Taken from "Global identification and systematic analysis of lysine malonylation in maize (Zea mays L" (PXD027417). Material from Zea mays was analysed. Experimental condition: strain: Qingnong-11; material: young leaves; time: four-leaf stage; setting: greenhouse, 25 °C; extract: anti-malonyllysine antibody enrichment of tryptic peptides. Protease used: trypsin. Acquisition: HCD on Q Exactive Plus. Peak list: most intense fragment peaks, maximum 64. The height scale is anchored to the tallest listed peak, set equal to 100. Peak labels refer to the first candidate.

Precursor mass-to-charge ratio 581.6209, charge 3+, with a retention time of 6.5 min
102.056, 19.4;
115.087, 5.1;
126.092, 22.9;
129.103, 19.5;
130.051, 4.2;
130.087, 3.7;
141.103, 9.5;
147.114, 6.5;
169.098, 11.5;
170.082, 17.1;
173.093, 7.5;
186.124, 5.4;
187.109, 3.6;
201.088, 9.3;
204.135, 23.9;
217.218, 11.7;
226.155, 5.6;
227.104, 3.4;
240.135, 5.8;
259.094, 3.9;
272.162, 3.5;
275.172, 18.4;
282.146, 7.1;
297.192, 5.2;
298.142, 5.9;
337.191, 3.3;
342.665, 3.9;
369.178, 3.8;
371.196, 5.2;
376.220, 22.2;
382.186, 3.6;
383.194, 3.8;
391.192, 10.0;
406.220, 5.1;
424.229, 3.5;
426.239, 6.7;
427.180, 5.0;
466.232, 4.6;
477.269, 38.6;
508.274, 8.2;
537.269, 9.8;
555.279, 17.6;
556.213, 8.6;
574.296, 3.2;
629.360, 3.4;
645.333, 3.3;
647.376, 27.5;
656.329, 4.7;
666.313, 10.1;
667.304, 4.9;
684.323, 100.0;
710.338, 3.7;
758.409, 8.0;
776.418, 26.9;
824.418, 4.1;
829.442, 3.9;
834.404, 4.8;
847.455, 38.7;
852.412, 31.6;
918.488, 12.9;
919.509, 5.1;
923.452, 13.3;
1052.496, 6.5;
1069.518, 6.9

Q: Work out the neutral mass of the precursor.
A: Evaluating 3 × (m/z − 1.00728) gives 1741.841 Da.

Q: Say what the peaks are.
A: b(6) at 684.32, y(5) at 477.27, b(8) at 852.41, y(2) at 204.14, y(4) at 376.22, y(1)-18 at 129.10, imm E at 102.06, y(3) at 275.17, b(5) at 555.28, b(9) at 923.45, internal-PA at 169.10, b(6)-18 at 666.31, b(7)(2+) at 391.19, b(5)-18 at 537.27, internal-PA-28 at 141.10, internal-AE at 201.09, internal-TA at 173.09, b(4) at 426.24, y(1) at 147.11, b(10) at 1052.50, internal-PAE at 298.14, internal-PAA at 240.14, b(2) at 226.16, y(2)-18 at 186.12, b(3) at 297.19, internal-PAEE at 427.18, b(8)-18 at 834.40, a(6) at 656.33, a(8) at 824.42, internal-EE at 259.09, b(6)(2+) at 342.67, internal-EPAA at 369.18, y(1)-17 at 130.09, b(7)-18(2+) at 382.19, y(2)-17 at 187.11, internal-EP at 227.10

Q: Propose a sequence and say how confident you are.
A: KPAEEEPAAEK[Malonyl]TTAGK
Confidence: almost certain, 99%

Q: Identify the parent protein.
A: Histone H2B (LOC100502158, B6SJZ5), residues 13 to 28; number of other genes with the same peptide: 2.